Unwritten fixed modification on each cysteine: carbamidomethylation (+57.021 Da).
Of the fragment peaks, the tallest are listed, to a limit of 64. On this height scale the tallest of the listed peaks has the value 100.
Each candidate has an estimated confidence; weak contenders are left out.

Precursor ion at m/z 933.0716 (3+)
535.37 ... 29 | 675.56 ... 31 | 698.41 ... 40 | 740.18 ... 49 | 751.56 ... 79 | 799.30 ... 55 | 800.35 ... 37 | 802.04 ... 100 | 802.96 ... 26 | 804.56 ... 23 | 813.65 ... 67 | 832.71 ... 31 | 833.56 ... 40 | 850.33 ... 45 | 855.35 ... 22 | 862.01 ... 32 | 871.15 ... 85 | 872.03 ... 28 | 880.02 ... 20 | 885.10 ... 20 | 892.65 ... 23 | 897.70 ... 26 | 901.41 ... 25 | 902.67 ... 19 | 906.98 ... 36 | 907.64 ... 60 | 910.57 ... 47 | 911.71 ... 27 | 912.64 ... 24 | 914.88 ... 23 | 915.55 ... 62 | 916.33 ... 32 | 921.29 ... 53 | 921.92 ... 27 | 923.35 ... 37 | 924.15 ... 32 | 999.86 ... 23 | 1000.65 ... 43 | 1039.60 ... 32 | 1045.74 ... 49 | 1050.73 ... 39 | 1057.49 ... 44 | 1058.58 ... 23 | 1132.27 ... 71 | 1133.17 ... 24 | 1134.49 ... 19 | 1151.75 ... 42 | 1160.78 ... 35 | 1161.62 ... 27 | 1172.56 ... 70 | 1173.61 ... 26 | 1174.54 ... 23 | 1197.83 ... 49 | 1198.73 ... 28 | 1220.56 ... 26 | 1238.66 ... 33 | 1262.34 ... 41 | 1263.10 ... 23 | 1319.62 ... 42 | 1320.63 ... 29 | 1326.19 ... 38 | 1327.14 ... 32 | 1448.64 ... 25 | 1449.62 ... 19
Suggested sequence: FSDKNEEKELEEFDEETYMEQK
Confidence: 99%
Modified residues: none; Formula: C120H177N27O48S; Error: -1.1 ppm; Intensity explained: 45%; Bonds covered: 14 of 21
Matched peaks:
535.37 ... 29 "y4" | 675.56 ... 31 "b11++" | 698.41 ... 40 "y5" | 740.18 ... 49 "b12++" | 751.56 ... 79 "?" | 799.30 ... 55 "y6" | 800.35 ... 37 "?" | 802.04 ... 100 "?" | 802.96 ... 26 "?" | 804.56 ... 23 "b13-H2O++" | 813.65 ... 67 "b13++" | 832.71 ... 31 "?" | 833.56 ... 40 "?" | 850.33 ... 45 "b7" | 855.35 ... 22 "y20+++" | 862.01 ... 32 "?" | 871.15 ... 85 "b14++" | 872.03 ... 28 "?" | 880.02 ... 20 "?" | 885.10 ... 20 "?" | 892.65 ... 23 "?" | 897.70 ... 26 "?" | 901.41 ... 25 "y14-H2O++" | 902.67 ... 19 "?" | 906.98 ... 36 "?" | 907.64 ... 60 "?" | 910.57 ... 47 "y14++" | 911.71 ... 27 "?" | 912.64 ... 24 "?" | 914.88 ... 23 "?" | 915.55 ... 62 "?" | 916.33 ... 32 "?" | 921.29 ... 53 "?" | 921.92 ... 27 "?" | 923.35 ... 37 "?" | 924.15 ... 32 "?" | 999.86 ... 23 "b16++" | 1000.65 ... 43 "?" | 1039.60 ... 32 "?" | 1045.74 ... 49 "?" | 1050.73 ... 39 "b17++" | 1057.49 ... 44 "y8" | 1058.58 ... 23 "y8 M+1" | 1132.27 ... 71 "b18++" | 1133.17 ... 24 "?" | 1134.49 ... 19 "?" | 1151.75 ... 42 "?" | 1160.78 ... 35 "y18++" | 1161.62 ... 27 "?" | 1172.56 ... 70 "y9" | 1173.61 ... 26 "y9 M+1" | 1174.54 ... 23 "?" | 1197.83 ... 49 "b19++" | 1198.73 ... 28 "?" | 1220.56 ... 26 "b10" | 1238.66 ... 33 "?" | 1262.34 ... 41 "b20++" | 1263.10 ... 23 "?" | 1319.62 ... 42 "y10" | 1320.63 ... 29 "y10 M+1" | 1326.19 ... 38 "?" | 1327.14 ... 32 "?" | 1448.64 ... 25 "y11" | 1449.62 ... 19 "y11 M+1"

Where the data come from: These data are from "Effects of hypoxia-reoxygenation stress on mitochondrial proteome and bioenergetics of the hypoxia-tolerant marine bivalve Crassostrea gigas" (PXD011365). In terms of species, the sample is from Magallana gigas. Sample details: material: gill mitochondria; extract: phosphoprotein-enriched mitochondrial proteins. Proteolysis was carried out with trypsin. Expect fragment mass errors of up to 0.5 m/z.